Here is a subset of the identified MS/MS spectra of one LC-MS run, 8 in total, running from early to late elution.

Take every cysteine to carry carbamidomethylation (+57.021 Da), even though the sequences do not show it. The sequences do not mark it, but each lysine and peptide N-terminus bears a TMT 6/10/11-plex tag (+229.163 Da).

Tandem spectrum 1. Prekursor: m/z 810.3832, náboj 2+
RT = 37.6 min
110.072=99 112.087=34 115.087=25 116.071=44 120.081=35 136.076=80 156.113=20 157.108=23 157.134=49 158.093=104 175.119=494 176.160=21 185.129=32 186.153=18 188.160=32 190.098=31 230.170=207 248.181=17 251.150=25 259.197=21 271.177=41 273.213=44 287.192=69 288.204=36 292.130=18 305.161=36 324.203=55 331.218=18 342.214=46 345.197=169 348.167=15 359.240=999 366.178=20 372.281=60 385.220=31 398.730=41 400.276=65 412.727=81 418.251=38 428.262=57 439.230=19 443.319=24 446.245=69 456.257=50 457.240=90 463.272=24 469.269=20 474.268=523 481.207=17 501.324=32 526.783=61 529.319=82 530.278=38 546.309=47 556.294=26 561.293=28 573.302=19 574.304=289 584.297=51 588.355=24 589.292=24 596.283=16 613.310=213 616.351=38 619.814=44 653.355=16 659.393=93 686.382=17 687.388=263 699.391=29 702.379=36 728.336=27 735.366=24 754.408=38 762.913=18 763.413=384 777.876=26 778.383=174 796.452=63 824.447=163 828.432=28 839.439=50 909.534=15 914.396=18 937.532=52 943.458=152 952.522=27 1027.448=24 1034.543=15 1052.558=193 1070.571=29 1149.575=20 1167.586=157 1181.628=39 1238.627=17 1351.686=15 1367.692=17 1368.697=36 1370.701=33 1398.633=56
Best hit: GLESM(+15.99)EDYQFR - 0.99
Annotation: imm(R-NH3) = 112.087 | imm(F) = 120.081 | imm(Y) = 136.076 | y1-H2O = 157.108 | y1-NH3 = 158.093 | y1 = 175.119 | tag ion = 230.170 | a1 = 259.197 | b1 = 287.192 | y2-NH3 = 305.161 | a2 = 372.281 | b2 = 400.276 | a3 = 501.324 | b3 = 529.319 | a4 = 588.355 | y4-NH3 = 596.283 | y4 = 613.310 | b4 = 616.351 | b5-CH4SO = 699.391 | y5 = 728.336 | precursor-CH4SO 2+ = 778.383 | b6-CH4SO = 828.432 | b7-CH4SO = 943.458 | y8-CH4SO = 1027.448

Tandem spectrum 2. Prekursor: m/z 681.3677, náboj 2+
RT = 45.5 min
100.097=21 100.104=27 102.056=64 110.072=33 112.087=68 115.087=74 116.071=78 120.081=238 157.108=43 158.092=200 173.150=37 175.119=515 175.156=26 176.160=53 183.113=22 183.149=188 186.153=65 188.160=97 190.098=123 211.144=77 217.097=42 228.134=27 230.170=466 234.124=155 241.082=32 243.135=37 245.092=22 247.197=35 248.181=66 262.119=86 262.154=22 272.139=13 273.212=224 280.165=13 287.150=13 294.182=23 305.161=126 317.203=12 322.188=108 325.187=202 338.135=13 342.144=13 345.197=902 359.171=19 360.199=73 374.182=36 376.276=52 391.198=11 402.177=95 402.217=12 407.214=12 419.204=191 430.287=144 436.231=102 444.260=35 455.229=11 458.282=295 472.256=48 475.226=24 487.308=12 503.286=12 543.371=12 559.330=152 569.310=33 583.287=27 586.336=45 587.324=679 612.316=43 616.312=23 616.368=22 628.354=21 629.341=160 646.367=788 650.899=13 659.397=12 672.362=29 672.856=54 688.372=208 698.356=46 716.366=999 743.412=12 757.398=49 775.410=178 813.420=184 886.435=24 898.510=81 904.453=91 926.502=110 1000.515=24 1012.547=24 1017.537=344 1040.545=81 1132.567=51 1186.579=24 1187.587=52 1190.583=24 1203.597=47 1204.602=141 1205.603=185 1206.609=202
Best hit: DLEEPINFR - 0.99
Annotation: imm(E) = 102.056 | imm(R-NH3) = 112.087 | imm(F) = 120.081 | y1-H2O = 157.108 | y1-NH3 = 158.092 | y1 = 175.119 | internal-PI-CO = 183.149 | internal-PI = 211.144 | internal-IN = 228.134 | tag ion = 230.170 | internal-NF-CO = 234.124 | internal-LE = 243.135 | internal-NF = 262.119 | y2-NH3 = 305.161 | a1 = 317.203 | y2 = 322.188 | internal-PIN = 325.187 | b1 = 345.197 | y3-NH3 = 419.204 | a2 = 430.287 | y3 = 436.231 | b2 = 458.282 | internal-PINF = 472.256 | a3 = 559.330 | b3-H2O = 569.310 | b3 = 587.324 | y5-NH3 = 629.341 | y5 = 646.367 | precursor-H2O 2+ = 672.362 | precursor-NH3 2+ = 672.856 | a4 = 688.372 | b4-H2O = 698.356 | b4 = 716.366 | y6-H2O = 757.398 | y6 = 775.410 | b5 = 813.420 | y7-H2O = 886.435 | a6 = 898.510 | y7 = 904.453 | b6 = 926.502 | y8-NH3 = 1000.515 | a7 = 1012.547 | y8 = 1017.537 | b7 = 1040.545

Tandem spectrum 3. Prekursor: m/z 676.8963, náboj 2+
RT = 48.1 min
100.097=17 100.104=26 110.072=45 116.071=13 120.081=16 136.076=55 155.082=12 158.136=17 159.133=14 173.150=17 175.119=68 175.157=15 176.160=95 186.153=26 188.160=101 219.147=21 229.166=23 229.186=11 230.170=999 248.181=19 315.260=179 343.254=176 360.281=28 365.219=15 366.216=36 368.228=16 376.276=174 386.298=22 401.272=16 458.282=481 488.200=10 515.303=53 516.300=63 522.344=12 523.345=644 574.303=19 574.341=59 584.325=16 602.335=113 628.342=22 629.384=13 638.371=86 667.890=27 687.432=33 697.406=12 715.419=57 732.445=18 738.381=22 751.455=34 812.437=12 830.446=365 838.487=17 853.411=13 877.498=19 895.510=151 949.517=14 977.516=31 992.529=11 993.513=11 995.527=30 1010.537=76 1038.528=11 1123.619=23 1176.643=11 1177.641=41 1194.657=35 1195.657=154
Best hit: IDGSLDFK - 0.99
Annotation: imm(F) = 120.081 | tag ion = 230.170 | a1 = 315.260 | b1 = 343.254 | y1 = 376.276 | b2 = 458.282 | b3 = 515.303 | y2 = 523.345 | a4 = 574.341 | b4-H2O = 584.325 | b4 = 602.335 | y3 = 638.371 | precursor-H2O 2+ = 667.890 | b5-H2O = 697.406 | b5 = 715.419 | y4 = 751.455 | b6-H2O = 812.437 | b6 = 830.446 | y5 = 838.487 | y6-H2O = 877.498 | y6 = 895.510 | a7 = 949.517 | b7 = 977.516 | y7-H2O = 992.529 | y7-NH3 = 993.513 | y7 = 1010.537

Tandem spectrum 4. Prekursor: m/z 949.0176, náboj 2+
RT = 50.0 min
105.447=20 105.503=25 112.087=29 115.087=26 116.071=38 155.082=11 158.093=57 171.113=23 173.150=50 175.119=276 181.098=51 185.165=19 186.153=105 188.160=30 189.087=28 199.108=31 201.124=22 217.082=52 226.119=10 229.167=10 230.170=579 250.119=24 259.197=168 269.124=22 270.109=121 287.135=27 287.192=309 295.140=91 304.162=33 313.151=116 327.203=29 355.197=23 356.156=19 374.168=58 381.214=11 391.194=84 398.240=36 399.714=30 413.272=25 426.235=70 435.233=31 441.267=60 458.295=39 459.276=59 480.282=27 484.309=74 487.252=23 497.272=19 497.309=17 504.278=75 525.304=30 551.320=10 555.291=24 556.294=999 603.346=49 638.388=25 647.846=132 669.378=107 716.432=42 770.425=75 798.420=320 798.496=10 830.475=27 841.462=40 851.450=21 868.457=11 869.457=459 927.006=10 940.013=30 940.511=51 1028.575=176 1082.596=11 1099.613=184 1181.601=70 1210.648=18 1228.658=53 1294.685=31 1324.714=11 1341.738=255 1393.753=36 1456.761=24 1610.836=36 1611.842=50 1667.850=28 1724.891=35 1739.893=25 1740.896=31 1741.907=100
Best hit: GPGDLEAPTNLVISER - 0.99
Annotation: imm(R-NH3) = 112.087 | internal-PG = 155.082 | y1-NH3 = 158.093 | internal-PT-CO = 171.113 | y1 = 175.119 | internal-PT-H2O = 181.098 | internal-SE-CO = 189.087 | internal-PT = 199.108 | internal-IS = 201.124 | internal-SE = 217.082 | tag ion = 230.170 | a1 = 259.197 | internal-PGD = 270.109 | y2-NH3 = 287.135 | b1 = 287.192 | internal-PTN-H2O = 295.140 | y2 = 304.162 | internal-PTN = 313.151 | internal-NLV = 327.203 | y3-NH3 = 374.168 | y3 = 391.194 | a3 = 413.272 | internal-PTNL = 426.235 | b3 = 441.267 | y4-NH3 = 487.252 | y4 = 504.278 | internal-PTNLV = 525.304 | b4 = 556.294 | y5 = 603.346 | internal-PTNLVI = 638.388 | b5 = 669.378 | y6 = 716.432 | a6 = 770.425 | b6 = 798.420 | y7 = 830.475 | a7 = 841.462 | b7-H2O = 851.450 | b7 = 869.457 | precursor-H2O 2+ = 940.013 | precursor-NH3 2+ = 940.511 | y9 = 1028.575 | y10 = 1099.613 | b10 = 1181.601 | y11-H2O = 1210.648 | y11 = 1228.658 | b11 = 1294.685 | y12-NH3 = 1324.714 | y12 = 1341.738 | b12 = 1393.753 | y13 = 1456.761 | y15 = 1610.836 | y15 13C = 1611.842

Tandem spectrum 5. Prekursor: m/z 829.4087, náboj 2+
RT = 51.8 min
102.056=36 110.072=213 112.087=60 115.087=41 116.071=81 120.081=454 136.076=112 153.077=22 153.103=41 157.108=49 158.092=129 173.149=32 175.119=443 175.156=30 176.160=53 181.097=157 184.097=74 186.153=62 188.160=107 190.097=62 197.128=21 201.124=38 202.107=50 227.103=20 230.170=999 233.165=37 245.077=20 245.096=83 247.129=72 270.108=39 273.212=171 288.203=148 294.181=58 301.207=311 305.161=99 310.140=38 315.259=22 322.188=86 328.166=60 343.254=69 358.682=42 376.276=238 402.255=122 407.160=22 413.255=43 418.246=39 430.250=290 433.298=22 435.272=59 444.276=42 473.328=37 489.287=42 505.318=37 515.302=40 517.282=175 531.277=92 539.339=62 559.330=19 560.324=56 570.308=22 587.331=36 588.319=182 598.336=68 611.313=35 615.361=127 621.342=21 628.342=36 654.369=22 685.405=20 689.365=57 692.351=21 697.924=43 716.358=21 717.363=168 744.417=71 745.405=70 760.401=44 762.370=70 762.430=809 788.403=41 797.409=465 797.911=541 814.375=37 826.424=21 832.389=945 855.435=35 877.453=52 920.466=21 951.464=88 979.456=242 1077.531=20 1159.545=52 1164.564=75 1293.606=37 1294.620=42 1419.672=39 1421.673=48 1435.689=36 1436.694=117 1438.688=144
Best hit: AESAEDFPM(+15.99)LFR - 0.99
Annotation: imm(E) = 102.056 | imm(R-NH3) = 112.087 | imm(F) = 120.081 | y1-H2O = 157.108 | y1-NH3 = 158.092 | y1 = 175.119 | tag ion = 230.170 | a1 = 273.212 | b1 = 301.207 | y2-NH3 = 305.161 | y2 = 322.188 | a2 = 402.255 | y3-NH3 = 418.246 | b2 = 430.250 | y3 = 435.272 | a3 = 489.287 | b3 = 517.282 | a4 = 560.324 | b4-H2O = 570.308 | b4 = 588.319 | y5-CH4SO = 615.361 | a5 = 689.365 | b5 = 717.363 | y6-CH4SO = 762.430 | precursor-CH4SO 2+ = 797.409 | precursor-CH4SO 2+ 13C = 797.911 | b6-H2O = 814.375 | y6 = 826.424 | b6 = 832.389 | y7-CH4SO = 877.453 | a7 = 951.464 | b7 = 979.456 | y9-CH4SO = 1077.531 | b9-CH4SO = 1159.545 | y10-CH4SO = 1164.564 | y11-CH4SO = 1293.606 | y11-CH4SO 13C = 1294.620

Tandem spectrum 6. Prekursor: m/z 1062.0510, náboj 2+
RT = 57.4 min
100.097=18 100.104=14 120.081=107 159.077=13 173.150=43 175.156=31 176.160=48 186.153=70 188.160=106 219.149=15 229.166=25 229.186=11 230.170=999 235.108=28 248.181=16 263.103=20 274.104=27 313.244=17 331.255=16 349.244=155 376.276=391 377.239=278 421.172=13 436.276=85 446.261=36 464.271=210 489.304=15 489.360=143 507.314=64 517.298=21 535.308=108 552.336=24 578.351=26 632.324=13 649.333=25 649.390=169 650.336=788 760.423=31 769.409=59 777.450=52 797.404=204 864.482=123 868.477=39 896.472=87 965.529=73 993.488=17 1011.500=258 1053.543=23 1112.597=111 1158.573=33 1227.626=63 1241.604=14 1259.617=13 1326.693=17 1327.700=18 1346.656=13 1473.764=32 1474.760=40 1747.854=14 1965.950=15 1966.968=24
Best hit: FSADFVDFTSQCLK - 0.99
Annotation: imm(F) = 120.081 | internal-SA = 159.077 | tag ion = 230.170 | internal-DF-CO = 235.108 | internal-DF = 263.103 | internal-SAD = 274.104 | a1 = 349.244 | y1 = 376.276 | b1 = 377.239 | internal-SADF = 421.172 | a2 = 436.276 | b2-H2O = 446.261 | b2 = 464.271 | y2 = 489.360 | a3 = 507.314 | b3-H2O = 517.298 | b3 = 535.308 | b4-H2O = 632.324 | y3 = 649.390 | b4 = 650.336 | y4-NH3 = 760.423 | a5 = 769.409 | y4 = 777.450 | b5 = 797.404 | y5 = 864.482 | a6 = 868.477 | b6 = 896.472 | y6 = 965.529 | b7-H2O = 993.488 | b7 = 1011.500 | precursor-NH3 2+ = 1053.543 | y7 = 1112.597 | b8 = 1158.573 | y8 = 1227.626 | b9-H2O = 1241.604 | b9 = 1259.617 | y9 = 1326.693 | y9 13C = 1327.700 | b10 = 1346.656 | y10 = 1473.764 | y10 13C = 1474.760

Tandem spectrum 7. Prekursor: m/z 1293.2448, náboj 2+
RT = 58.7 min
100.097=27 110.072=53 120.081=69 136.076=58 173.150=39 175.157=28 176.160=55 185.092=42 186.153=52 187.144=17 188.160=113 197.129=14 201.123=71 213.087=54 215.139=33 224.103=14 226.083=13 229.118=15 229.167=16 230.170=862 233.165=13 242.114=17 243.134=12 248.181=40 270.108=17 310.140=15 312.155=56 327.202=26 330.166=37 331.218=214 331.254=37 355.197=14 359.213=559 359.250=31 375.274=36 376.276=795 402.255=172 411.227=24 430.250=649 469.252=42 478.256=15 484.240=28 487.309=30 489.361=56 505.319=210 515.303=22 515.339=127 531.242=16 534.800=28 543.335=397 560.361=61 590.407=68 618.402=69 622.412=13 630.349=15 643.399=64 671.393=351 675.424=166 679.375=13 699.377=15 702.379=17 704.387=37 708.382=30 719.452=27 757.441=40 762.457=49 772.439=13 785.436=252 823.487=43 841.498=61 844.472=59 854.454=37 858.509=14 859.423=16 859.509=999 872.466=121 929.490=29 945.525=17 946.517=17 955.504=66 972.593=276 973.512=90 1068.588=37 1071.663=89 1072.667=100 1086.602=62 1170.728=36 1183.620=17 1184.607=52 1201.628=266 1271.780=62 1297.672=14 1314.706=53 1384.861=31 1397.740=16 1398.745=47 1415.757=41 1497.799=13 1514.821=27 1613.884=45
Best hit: EALQNSTLDITVVLPSGLEK - 0.99
Annotation: internal-PS = 185.092 | internal-TL-CO = 187.144 | internal-TL-H2O = 197.129 | internal-TV = 201.123 | internal-TL = 215.139 | internal-PSG-H2O = 224.103 | internal-LD = 229.118 | tag ion = 230.170 | internal-PSG = 242.114 | internal-LE = 243.134 | internal-TLD-H2O = 312.155 | internal-TLD = 330.166 | a1 = 331.218 | internal-LPSG = 355.197 | b1 = 359.213 | y1-NH3 = 359.250 | y1 = 376.276 | a2 = 402.255 | b2 = 430.250 | internal-PSGLE = 484.240 | y2-H2O = 487.309 | y2 = 505.319 | a3 = 515.339 | b3 = 543.335 | y3 = 618.402 | a4 = 643.399 | b4 = 671.393 | y4 = 675.424 | a5 = 757.441 | y5 = 762.457 | b5 = 785.436 | y6-H2O = 841.498 | a6 = 844.472 | b6-H2O = 854.454 | y6 = 859.509 | b6 = 872.466 | a7 = 945.525 | b7-H2O = 955.504 | y7 = 972.593 | b7 = 973.512 | b8-H2O = 1068.588 | y8 = 1071.663 | y8 13C = 1072.667 | b8 = 1086.602 | y9 = 1170.728 | b9-H2O = 1183.620 | b9-NH3 = 1184.607 | b9 = 1201.628 | y10 = 1271.780 | b10 = 1314.706 | y11 = 1384.861 | b11-H2O = 1397.740 | b11 = 1415.757 | b12-NH3 = 1497.799 | b12 = 1514.821 | b13 = 1613.884

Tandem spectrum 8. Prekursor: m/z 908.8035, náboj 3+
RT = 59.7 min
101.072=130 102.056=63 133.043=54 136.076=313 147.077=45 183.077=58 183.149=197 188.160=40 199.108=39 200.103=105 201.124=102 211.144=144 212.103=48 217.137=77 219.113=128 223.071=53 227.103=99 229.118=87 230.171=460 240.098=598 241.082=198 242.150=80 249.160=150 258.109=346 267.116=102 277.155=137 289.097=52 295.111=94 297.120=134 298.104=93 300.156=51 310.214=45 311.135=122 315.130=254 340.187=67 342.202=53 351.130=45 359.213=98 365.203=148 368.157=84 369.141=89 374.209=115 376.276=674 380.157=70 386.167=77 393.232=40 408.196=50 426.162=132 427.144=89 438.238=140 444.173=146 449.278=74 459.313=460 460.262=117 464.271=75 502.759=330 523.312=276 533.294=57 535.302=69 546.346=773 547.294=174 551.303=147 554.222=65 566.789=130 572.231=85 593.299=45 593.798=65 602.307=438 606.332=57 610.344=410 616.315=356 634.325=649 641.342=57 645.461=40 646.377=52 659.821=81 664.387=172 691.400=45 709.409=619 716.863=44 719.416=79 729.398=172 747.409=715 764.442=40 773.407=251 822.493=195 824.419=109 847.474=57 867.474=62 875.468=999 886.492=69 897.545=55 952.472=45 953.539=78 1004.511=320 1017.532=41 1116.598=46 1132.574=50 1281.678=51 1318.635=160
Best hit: ETSSLQEQADILYMLYSM(+15.99)K - 0.99
Annotation: imm(Q) = 101.072 | imm(E) = 102.056 | imm(Y) = 136.076 | tag ion = 230.171 | internal-ADI = 300.156 | internal-QAD = 315.130 | internal-DIL = 342.202 | b1 = 359.213 | internal-QEQ-H2O = 368.157 | y1 = 376.276 | internal-QEQ = 386.167 | internal-LYM = 408.196 | internal-EQAD = 444.173 | y2-CH4SO = 459.313 | b2 = 460.262 | y2 = 523.312 | y3-CH4SO = 546.346 | b3 = 547.294 | a4 = 606.332 | y3 = 610.344 | b4-H2O = 616.315 | b4 = 634.325 | y4-CH4SO = 709.409 | a5 = 719.416 | b5-H2O = 729.398 | b5 = 747.409 | y4 = 773.407 | y5-CH4SO = 822.493 | a6 = 847.474 | b6 = 875.468 | y5 = 886.492 | y6-CH4SO = 953.539 | b7 = 1004.511 | y6 = 1017.532 | y7-CH4SO = 1116.598 | b8 = 1132.574 | b10 = 1318.635

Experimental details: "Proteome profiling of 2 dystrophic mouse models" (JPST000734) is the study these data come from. Material from Mus musculus was analysed. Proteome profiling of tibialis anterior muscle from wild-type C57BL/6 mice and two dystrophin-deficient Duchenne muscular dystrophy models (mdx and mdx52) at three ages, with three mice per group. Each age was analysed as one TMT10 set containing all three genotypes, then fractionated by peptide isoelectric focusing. Sample details: strain: C57BL/6 background; material: tibialis anterior muscle; health: mixed: healthy and Duchenne muscular dystrophy models; multiplexed genotypes: wild type, mdx, mdx52 (3 mice each); fraction: IEF fraction 23. Proteolytic enzyme: trypsin. Tandem mass spectra were obtained on Q Exactive by means of HCD fragmentation.